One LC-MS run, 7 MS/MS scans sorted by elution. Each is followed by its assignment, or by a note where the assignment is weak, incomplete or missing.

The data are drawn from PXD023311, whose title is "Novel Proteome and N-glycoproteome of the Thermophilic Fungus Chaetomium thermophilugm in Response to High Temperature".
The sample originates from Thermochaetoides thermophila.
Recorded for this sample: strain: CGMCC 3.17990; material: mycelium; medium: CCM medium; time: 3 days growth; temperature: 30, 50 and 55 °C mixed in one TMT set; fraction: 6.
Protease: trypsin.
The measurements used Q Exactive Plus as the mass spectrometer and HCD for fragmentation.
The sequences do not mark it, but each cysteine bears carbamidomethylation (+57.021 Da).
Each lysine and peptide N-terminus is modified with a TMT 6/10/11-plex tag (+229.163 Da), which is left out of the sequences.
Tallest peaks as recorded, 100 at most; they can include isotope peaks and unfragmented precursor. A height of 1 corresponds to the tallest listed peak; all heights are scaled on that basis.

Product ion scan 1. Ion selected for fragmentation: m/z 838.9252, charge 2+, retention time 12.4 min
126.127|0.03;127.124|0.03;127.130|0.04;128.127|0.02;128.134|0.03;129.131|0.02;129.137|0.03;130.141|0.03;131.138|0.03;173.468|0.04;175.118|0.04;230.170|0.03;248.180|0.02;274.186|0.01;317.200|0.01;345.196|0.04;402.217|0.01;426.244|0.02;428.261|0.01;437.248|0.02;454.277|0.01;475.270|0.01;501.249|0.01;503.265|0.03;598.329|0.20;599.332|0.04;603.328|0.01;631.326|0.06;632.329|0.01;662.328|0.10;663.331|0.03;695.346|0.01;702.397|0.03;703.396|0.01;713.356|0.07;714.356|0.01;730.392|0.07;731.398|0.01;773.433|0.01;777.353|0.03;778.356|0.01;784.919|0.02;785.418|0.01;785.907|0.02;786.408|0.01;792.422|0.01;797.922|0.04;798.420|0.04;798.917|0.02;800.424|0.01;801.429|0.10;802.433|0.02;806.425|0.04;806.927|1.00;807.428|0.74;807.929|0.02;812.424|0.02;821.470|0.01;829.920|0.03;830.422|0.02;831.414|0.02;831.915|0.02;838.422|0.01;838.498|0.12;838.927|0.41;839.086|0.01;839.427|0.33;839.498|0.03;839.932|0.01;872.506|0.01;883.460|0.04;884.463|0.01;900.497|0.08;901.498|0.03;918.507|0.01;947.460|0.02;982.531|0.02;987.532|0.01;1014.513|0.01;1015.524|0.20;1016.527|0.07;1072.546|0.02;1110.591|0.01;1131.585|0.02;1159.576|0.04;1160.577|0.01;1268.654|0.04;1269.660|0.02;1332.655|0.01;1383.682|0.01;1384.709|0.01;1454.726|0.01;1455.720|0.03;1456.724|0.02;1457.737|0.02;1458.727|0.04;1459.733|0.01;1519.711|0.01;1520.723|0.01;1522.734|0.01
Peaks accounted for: 126.127 = reporter; 127.124 = reporter; 127.130 = reporter; 128.127 = reporter; 128.134 = reporter; 129.131 = reporter; 129.137 = reporter; 130.141 = reporter; 131.138 = reporter; 175.118 = y1; 230.170 = cleaved tag; 274.186 = y2; 317.200 = a1; 345.196 = b1; 402.217 = b2; 454.277 = y4-CH4SO; 475.270 = a3; 501.249 = y4-NH3; 503.265 = b3; 598.329 = y6-CH4SO; 599.332 = y6-CH4SO+i; 603.328 = a4; 631.326 = b4; 632.329 = b4+i; 662.328 = y6; 663.331 = y6+i; 702.397 = a5; 703.396 = a5+i; 713.356 = y7-CH4SO; 714.356 = y7-CH4SO+i; 730.392 = b5; 731.398 = b5+i; 773.433 = a6; 777.353 = y7; 778.356 = y7+i; 801.429 = b6; 802.433 = b6+i; 806.927 = p-CH4SO^2; 807.428 = p-CH4SO^2+i; 807.929 = p-CH4SO^2+2i; 812.424 = y8-CH4SO; 829.920 = p-H2O^2; 830.422 = p-H2O^2+i; 838.927 = p^2; 839.427 = p^2+i; 839.932 = p^2+2i; 872.506 = a7; 883.460 = y9-CH4SO; 884.463 = y9-CH4SO+i; 900.497 = b7; 901.498 = b7+i; 947.460 = y9; 982.531 = y10-CH4SO; 987.532 = a8; 1015.524 = b8; 1016.527 = b8+i; 1072.546 = b9; 1110.591 = y11-CH4SO; 1131.585 = a10; 1159.576 = b10; 1160.577 = b10+i; 1268.654 = y13-CH4SO; 1269.660 = y13-CH4SO+i; 1332.655 = y13
Peptide call: DGTQVAVN(+0.98)GSPM(+15.99)VR (prob. 99%)
Elemental formula: C66[13C]4H118N19[15N]O25S
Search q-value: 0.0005
Neutral mass: 1675.836 Da
Order not shown by the fragments: P11-M12

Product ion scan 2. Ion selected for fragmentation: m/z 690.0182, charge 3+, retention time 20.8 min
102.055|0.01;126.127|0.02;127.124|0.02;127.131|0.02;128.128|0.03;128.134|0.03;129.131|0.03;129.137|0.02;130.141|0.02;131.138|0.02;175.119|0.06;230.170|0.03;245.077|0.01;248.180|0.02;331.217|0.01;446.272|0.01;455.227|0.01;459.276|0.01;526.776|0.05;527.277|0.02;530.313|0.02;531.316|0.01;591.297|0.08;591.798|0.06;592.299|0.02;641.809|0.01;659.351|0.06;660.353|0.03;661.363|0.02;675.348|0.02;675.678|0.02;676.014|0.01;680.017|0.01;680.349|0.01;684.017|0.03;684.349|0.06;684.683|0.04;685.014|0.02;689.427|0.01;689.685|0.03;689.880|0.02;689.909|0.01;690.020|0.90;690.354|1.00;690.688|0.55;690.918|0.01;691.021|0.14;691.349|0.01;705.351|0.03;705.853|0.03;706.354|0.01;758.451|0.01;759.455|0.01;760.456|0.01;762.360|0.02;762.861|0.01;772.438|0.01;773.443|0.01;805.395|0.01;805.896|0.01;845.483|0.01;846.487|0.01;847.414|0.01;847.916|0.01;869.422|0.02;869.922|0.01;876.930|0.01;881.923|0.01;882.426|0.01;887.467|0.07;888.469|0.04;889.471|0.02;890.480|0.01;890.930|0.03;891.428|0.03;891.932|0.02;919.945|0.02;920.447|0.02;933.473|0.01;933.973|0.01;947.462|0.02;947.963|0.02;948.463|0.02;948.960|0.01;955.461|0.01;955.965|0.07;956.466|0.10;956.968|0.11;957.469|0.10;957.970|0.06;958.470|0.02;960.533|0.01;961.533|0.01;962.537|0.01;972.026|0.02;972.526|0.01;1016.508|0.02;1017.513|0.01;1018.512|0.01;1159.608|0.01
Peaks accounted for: 102.055 = Imm-E; 126.127 = reporter; 127.124 = reporter; 127.131 = reporter; 128.128 = reporter; 128.134 = reporter; 129.131 = reporter; 129.137 = reporter; 130.141 = reporter; 131.138 = reporter; 175.119 = y1; 230.170 = cleaved tag; 331.217 = b1; 446.272 = y4; 459.276 = b2; 530.313 = b3; 531.316 = b3+i; 591.297 = y11^2; 591.798 = y11^2+i; 592.299 = y11^2+2i; 659.351 = b4; 660.353 = b4+i; 684.017 = p-H2O^3; 684.349 = p-NH3^3; 684.683 = p-NH3^3+i; 685.014 = p-NH3^3+2i; 690.020 = p^3; 690.354 = p^3+i; 690.688 = p^3+2i; 691.021 = p^3+3i; 705.351 = y13^2; 705.853 = y13^2+i; 706.354 = y13^2+2i; 758.451 = y7; 759.455 = y7+i; 760.456 = y7+2i; 772.438 = b5; 773.443 = b5+i; 805.395 = y15^2; 805.896 = y15^2+i; 845.483 = y8; 869.422 = y16^2; 869.922 = y16^2+i; 887.467 = b6; 888.469 = b6+i; 889.471 = b6+2i; 890.480 = b6+3i
Peptide call: TQAEIDEANSVNVASLR + a sodium ion in place of a proton (+21.982 Da) (site open) (prob. 90%)
Neutral mass: 2067.033 Da

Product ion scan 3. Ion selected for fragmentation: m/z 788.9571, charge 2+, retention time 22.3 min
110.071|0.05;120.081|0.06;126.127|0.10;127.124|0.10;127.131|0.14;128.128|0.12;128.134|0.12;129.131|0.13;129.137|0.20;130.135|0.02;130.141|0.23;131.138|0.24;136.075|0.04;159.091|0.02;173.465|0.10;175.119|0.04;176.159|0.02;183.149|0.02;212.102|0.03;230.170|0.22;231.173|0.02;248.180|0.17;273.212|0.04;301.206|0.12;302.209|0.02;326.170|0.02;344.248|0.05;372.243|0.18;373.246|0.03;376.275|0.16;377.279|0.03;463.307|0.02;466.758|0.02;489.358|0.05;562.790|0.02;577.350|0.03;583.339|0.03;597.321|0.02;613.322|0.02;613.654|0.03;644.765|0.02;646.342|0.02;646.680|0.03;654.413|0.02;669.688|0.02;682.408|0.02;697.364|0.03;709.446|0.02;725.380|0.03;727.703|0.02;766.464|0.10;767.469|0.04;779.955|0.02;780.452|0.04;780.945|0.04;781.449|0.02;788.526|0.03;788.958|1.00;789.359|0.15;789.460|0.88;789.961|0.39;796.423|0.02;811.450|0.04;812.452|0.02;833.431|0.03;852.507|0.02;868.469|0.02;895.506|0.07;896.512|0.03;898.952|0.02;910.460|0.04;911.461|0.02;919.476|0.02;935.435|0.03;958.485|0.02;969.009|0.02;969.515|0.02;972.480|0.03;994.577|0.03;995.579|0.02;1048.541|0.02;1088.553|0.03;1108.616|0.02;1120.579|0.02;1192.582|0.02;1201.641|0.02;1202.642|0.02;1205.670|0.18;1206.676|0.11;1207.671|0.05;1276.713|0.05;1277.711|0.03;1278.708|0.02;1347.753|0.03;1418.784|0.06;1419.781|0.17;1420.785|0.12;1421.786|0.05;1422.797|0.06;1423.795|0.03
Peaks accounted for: none made
Peptide call: unknown
Neutral mass: 1575.900 Da

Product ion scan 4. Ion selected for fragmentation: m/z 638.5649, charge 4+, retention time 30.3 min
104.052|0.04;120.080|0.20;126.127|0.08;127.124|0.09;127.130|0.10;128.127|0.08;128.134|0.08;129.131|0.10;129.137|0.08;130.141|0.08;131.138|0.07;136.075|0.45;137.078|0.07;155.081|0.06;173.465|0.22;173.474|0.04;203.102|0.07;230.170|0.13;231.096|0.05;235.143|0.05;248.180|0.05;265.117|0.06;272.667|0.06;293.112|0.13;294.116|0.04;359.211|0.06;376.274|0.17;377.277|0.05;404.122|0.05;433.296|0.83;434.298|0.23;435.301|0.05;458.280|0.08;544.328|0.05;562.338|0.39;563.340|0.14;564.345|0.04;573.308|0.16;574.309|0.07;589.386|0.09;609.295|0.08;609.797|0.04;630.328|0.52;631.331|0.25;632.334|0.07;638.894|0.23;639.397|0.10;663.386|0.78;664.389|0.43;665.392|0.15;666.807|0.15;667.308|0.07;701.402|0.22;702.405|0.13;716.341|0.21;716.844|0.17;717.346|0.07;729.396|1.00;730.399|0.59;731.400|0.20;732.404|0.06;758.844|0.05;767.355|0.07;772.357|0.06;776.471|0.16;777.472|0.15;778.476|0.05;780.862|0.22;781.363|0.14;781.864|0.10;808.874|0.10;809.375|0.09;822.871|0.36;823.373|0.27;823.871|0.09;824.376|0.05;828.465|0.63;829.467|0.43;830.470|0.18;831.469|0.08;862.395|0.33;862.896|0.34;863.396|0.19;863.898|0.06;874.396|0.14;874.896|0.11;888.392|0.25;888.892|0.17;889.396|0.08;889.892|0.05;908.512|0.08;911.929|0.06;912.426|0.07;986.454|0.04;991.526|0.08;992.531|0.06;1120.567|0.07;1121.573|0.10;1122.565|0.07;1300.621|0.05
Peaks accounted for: 104.052 = Imm-M; 126.127 = reporter; 127.124 = reporter; 127.130 = reporter; 128.127 = reporter; 128.134 = reporter; 129.131 = reporter; 129.137 = reporter; 130.141 = reporter; 131.138 = reporter; 136.075 = Imm-Y; 137.078 = Imm-Y+i; 203.102 = int. TE-CO; 230.170 = cleaved tag; 231.096 = int. TE; 265.117 = int. YE-CO; 272.667 = y3-H2O^2; 293.112 = int. YE; 294.116 = int. YE+i; 359.211 = b1; 376.274 = y1; 377.277 = y1+i; 433.296 = y2; 434.298 = y2+i; 435.301 = y2+2i; 458.280 = b2; 544.328 = y3-H2O; 562.338 = y3; 563.340 = y3+i; 564.345 = y3+2i; 573.308 = b3; 574.309 = b3+i; 630.328 = b4; 631.331 = b4+i; 632.334 = b4+2i; 663.386 = y4; 664.389 = y4+i; 665.392 = y4+2i; 666.807 = y9^2; 667.308 = y9^2+i; 701.402 = a5; 702.405 = a5+i; 716.341 = y10^2; 716.844 = y10^2+i; 717.346 = y10^2+2i; 729.396 = b5; 730.399 = b5+i; 731.400 = b5+2i; 732.404 = b5+3i; 776.471 = y5; 777.472 = y5+i; 778.476 = y5+2i; 780.862 = y11^2; 781.363 = y11^2+i; 781.864 = y11^2+2i; 828.465 = b6; 829.467 = b6+i; 830.470 = b6+2i; 831.469 = b6+3i; 862.395 = y12^2; 862.896 = y12^2+i; 863.396 = y12^2+2i; 863.898 = y12^2+3i; 911.929 = y13^2; 912.426 = y13^2+i; 991.526 = b7; 992.531 = b7+i; 1120.567 = b8; 1121.573 = b8+i
Peptide call: EVDGVVYEVDCQMITEGK + a sodium ion in place of a proton (+21.982 Da) (site open) (prob. 90%)
Neutral mass: 2550.230 Da

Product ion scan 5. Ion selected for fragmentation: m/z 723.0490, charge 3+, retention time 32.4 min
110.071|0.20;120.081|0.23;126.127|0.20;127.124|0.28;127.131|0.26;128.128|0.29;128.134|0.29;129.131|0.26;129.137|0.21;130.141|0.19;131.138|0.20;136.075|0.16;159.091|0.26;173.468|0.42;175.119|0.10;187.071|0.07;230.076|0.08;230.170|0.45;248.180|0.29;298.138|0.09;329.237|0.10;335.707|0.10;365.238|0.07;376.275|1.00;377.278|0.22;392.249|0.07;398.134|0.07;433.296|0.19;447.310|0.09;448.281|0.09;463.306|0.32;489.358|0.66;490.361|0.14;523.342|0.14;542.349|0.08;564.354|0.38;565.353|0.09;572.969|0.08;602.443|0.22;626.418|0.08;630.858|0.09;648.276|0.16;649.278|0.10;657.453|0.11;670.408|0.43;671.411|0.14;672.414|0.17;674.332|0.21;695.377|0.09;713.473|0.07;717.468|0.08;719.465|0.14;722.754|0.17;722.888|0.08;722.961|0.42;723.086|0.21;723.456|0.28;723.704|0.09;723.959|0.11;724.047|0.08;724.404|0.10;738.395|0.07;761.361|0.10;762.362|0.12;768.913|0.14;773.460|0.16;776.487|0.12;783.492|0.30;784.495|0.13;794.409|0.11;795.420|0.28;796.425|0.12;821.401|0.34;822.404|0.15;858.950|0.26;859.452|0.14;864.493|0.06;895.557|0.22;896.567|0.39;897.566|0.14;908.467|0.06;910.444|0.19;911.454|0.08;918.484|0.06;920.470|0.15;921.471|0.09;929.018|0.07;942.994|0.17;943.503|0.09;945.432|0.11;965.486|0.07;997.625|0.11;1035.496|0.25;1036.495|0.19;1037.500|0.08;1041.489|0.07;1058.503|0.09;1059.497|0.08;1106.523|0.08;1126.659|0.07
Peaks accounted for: 120.081 = Imm-F; 126.127 = reporter; 127.124 = reporter; 127.131 = reporter; 128.128 = reporter; 128.134 = reporter; 129.131 = reporter; 129.137 = reporter; 130.141 = reporter; 131.138 = reporter; 159.091 = Imm-W; 230.170 = cleaved tag; 376.275 = y1; 377.278 = y1+i; 489.358 = y2; 490.361 = y2+i; 602.443 = y3; 674.332 = b3; 717.468 = y4; 821.401 = b4; 822.404 = b4+i; 920.470 = b5; 921.471 = b5+i; 1035.496 = b6; 1036.495 = b6+i; 1037.500 = b6+2i; 1106.523 = b7
Peptide call: WEEFVDANNNDLLK with an M+2 precursor (prob. 99%)
Elemental formula: C92[13C]8H151N21[15N]2O30
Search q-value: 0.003
Neutral mass: 2166.125 Da (M+2 peak)
Order not shown by the fragments: W1-E3

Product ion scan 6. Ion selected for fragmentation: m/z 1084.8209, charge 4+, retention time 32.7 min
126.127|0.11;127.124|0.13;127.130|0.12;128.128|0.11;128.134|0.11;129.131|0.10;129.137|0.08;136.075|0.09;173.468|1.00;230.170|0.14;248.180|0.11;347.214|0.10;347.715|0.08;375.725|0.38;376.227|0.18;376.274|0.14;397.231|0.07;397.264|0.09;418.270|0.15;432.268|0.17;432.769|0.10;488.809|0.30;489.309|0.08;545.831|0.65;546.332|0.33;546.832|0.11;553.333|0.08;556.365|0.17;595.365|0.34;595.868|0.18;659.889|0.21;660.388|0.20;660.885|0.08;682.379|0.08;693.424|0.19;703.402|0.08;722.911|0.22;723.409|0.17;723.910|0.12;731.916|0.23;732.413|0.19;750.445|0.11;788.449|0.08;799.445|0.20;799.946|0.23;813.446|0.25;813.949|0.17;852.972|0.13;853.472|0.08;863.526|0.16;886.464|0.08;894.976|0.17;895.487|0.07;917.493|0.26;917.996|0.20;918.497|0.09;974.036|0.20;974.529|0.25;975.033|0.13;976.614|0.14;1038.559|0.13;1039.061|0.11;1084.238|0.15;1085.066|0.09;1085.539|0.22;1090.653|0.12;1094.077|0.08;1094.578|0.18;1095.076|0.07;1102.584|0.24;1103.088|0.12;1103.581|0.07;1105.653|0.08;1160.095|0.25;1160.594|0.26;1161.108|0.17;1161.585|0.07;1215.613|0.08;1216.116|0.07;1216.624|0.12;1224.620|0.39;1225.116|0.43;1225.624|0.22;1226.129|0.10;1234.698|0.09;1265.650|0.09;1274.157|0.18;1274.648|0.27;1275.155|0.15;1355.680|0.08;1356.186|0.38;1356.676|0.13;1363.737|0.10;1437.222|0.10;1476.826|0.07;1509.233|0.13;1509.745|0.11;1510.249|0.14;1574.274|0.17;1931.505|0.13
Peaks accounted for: 126.127 = reporter; 127.124 = reporter; 127.130 = reporter; 128.128 = reporter; 128.134 = reporter; 129.131 = reporter; 129.137 = reporter; 136.075 = Imm-Y; 230.170 = cleaved tag; 347.214 = b4^2; 347.715 = b4^2+i; 375.725 = b5^2; 376.227 = b5^2+i; 376.274 = y1; 432.268 = b6^2; 432.769 = b6^2+i; 488.809 = b7^2; 489.309 = b7^2+i; 545.831 = b8^2; 546.332 = b8^2+i; 546.832 = b8^2+2i; 553.333 = y5^2; 556.365 = b3; 595.365 = b9^2; 595.868 = b9^2+i; 659.889 = b10^2; 660.388 = b10^2+i; 660.885 = b10^2+2i; 682.379 = y7^2; 693.424 = b4; 703.402 = b11^2; 722.911 = b12-H2O^2; 723.409 = b12-H2O^2+i; 723.910 = b12-H2O^2+2i; 731.916 = b12^2; 732.413 = b12^2+i; 750.445 = b5; 788.449 = y9^2; 813.446 = b13^2; 813.949 = b13^2+i; 852.972 = y10^2; 853.472 = y10^2+i; 863.526 = b6; 886.464 = b14-NH3^2; 894.976 = b14^2; 917.493 = y11^2; 917.996 = y11^2+i; 918.497 = y11^2+2i; 974.036 = y12^2; 976.614 = b7; 1038.559 = y13^2; 1039.061 = y13^2+i; 1090.653 = b8; 1094.077 = y14-NH3^2; 1094.578 = y14-NH3^2+i; 1095.076 = y14-NH3^2+2i; 1102.584 = y14^2; 1103.088 = y14^2+i; 1103.581 = y14^2+2i; 1105.653 = y5; 1160.095 = y15^2; 1160.594 = y15^2+i; 1215.613 = y16-H2O^2; 1216.116 = y16-H2O^2+i; 1216.624 = y16-H2O^2+2i; 1224.620 = y16^2; 1225.116 = y16^2+i; 1225.624 = y16^2+2i; 1226.129 = y16^2+3i; 1234.698 = y6; 1265.650 = y17-NH3^2; 1274.157 = y17^2; 1274.648 = y17^2+i; 1275.155 = y17^2+2i; 1355.680 = y18^2; 1356.186 = y18^2+i; 1356.676 = y18^2+2i; 1363.737 = y7; 1437.222 = y19^2; 1476.826 = y8; 1509.233 = y21^2; 1509.745 = y21^2+i; 1510.249 = y21^2+2i
Peptide call: VNIHGILNVESGYYVEDQEIEEVIEENKEEK with an M+1 precursor (prob. 99%)
Elemental formula: C183[13C]12H307N42[15N]3O65
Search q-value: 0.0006
Neutral mass: 4335.254 Da (M+1 peak)
Order not shown by the fragments: V1-I3, N27-E30

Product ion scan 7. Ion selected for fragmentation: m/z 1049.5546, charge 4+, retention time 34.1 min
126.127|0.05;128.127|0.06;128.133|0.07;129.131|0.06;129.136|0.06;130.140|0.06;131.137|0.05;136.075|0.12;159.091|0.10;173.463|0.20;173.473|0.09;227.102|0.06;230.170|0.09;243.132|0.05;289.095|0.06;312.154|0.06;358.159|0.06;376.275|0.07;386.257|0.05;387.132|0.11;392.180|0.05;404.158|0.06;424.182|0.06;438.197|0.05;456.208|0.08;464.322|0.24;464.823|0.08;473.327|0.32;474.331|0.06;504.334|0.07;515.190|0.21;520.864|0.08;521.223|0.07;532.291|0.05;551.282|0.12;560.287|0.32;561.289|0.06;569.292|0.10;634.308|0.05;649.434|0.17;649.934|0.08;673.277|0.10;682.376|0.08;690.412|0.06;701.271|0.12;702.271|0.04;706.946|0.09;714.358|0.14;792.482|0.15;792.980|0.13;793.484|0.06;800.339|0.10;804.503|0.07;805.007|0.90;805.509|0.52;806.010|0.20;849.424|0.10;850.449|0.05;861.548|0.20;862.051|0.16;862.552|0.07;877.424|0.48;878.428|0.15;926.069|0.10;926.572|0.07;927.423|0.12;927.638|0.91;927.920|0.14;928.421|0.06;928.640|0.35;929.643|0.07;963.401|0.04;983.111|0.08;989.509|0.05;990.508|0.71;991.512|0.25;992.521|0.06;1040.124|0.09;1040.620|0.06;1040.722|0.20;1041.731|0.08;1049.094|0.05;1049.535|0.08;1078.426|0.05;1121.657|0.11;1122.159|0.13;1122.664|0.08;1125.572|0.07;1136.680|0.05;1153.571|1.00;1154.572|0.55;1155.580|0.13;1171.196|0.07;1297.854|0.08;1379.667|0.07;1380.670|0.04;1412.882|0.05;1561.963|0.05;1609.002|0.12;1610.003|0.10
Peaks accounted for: 126.127 = reporter; 128.127 = reporter; 128.133 = reporter; 129.131 = reporter; 129.136 = reporter; 130.140 = reporter; 131.137 = reporter; 136.075 = Imm-Y; 159.091 = Imm-W; 227.102 = int. EP; 230.170 = cleaved tag; 243.132 = int. LE; 289.095 = int. CQ; 312.154 = int. PVD; 358.159 = int. DLE; 376.275 = y1; 387.132 = int. PEC; 392.180 = int. YDL; 456.208 = int. PVDGS; 464.322 = y4^2; 464.823 = y4^2+i; 473.327 = y2; 474.331 = y2+i; 515.190 = int. PECQ; 520.864 = y5^2; 521.223 = int. YDLE; 532.291 = a4; 560.287 = b4; 561.289 = b4+i; 569.292 = int. PVDGSI; 649.434 = y8^2; 649.934 = y8^2+i; 701.271 = int. PECQW; 702.271 = int. PECQW+i; 706.946 = y9^2; 714.358 = b6; 800.339 = int. PECQWV; 805.007 = y11^2; 805.509 = y11^2+i; 806.010 = y11^2+2i; 849.424 = a7; 861.548 = y12^2; 862.051 = y12^2+i; 862.552 = y12^2+2i; 877.424 = b7; 878.428 = b7+i; 926.069 = y13^2; 926.572 = y13^2+i; 927.638 = y4; 928.640 = y4+i; 929.643 = y4+2i; 990.508 = b8; 991.512 = b8+i; 992.521 = b8+2i; 1040.124 = y15^2; 1040.620 = y15^2+i; 1040.722 = y5; 1041.731 = y5+i; 1121.657 = y16^2; 1122.159 = y16^2+i; 1122.664 = y16^2+2i; 1125.572 = a9; 1153.571 = b9; 1154.572 = b9+i; 1155.580 = b9+2i; 1171.196 = y17^2; 1297.854 = y8; 1379.667 = b11; 1380.670 = b11+i; 1412.882 = y9; 1609.002 = y11; 1610.003 = y11+i
Peptide call: SGGEPGYIYPECQWVYDLELPVDGSIIPKPK with an M+1 precursor (prob. 99%)
Elemental formula: C186[13C]12H300N39[15N]3O55S
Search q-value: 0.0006
Neutral mass: 4194.189 Da (M+1 peak)
Order not shown by the fragments: S1-E4, P5-G6, P10-E11, C12-W14, D17-L18, P21-V22, G24-I26, P28-K29